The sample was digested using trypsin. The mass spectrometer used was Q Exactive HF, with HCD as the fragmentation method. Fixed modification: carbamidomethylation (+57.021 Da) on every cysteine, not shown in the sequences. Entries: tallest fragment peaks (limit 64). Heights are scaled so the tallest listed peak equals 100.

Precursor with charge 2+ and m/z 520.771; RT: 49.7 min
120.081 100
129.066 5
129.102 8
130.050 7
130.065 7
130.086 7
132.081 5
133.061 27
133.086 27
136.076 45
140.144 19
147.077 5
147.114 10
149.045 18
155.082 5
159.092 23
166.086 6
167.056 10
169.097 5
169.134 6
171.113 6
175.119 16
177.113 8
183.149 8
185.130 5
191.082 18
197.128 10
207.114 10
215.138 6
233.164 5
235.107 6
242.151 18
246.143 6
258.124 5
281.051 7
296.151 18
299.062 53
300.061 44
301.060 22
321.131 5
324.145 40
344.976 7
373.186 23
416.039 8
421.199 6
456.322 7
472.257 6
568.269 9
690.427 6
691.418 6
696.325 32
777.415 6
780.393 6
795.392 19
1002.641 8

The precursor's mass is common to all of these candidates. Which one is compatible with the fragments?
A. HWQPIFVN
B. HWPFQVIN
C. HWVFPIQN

B (HWPFQVIN).

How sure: 0.98
Fragment matches: 133.061 y1 +N; 246.143 y2 +I; 324.145 b2 +HW; 421.199 b3 +P; 568.269 b4 +F; 696.325 b5 +Q; 795.392 b6 +V; 296.151 a2; 373.186 internal PFQ; 472.257 internal PFQV; 120.081 Imm-F; 159.092 Imm-W